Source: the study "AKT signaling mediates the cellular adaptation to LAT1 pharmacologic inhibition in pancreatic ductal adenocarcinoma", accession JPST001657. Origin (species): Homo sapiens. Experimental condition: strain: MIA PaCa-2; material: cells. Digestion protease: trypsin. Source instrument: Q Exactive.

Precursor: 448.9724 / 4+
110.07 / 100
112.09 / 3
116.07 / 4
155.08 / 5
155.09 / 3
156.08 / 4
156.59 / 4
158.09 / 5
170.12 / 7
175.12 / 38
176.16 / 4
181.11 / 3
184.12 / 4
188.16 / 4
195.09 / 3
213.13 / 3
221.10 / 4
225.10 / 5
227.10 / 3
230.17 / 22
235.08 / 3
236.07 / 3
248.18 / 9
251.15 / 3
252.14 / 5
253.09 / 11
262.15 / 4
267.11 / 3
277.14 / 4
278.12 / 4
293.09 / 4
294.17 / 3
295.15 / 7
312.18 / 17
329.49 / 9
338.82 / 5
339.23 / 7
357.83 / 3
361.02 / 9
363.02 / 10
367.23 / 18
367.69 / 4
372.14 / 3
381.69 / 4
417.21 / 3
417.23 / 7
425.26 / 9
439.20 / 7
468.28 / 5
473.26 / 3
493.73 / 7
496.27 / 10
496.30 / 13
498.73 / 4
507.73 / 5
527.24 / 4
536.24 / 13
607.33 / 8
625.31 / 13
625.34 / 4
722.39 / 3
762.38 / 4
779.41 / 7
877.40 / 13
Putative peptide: (tmt)-HEEHDHGPEALHR [0.99]
Modifications: a TMT 6/10/11-plex tag on the N-terminus
Formula: C73[13C]4H114N25[15N]O24
Error: +0.1 ppm
Intensity explained: 76%
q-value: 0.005
Taxon: Homo sapiens
Precursor neutral mass: 1791.860 Da
Peptide ends: one end was not made by the enzyme
Order not fixed by the main ion series: none
Ion assignments: 175.12 y1; 312.18 y2; 156.59 y2²⁺; 425.26 y3; 213.13 y3²⁺; 496.30 y4; 625.34 y5; 722.39 y6; 779.41 y7; 367.23 b1; 184.12 b1²⁺; 496.27 b2; 625.31 b3; 762.38 b4; 381.69 b4²⁺; 877.40 b5; 439.20 b5²⁺; 507.73 b6²⁺; 338.82 b6³⁺; 536.24 b7²⁺; 357.83 b7³⁺; 158.09 y1-NH3; 294.17 y2-H2O; 295.15 y2-NH3; 607.33 y5-H2O; 498.73 b6-H2O²⁺; 527.24 b7-H2O²⁺; 339.23 a1; 468.28 a2; 155.08 int GP; 195.09 int HG; 225.10 int HD-CO; 227.10 int PE; 251.15 int LH; 253.09 int HD; 267.11 int EH; 110.07 H immonium; 112.09 R-NH3 immonium; 230.17 tag ion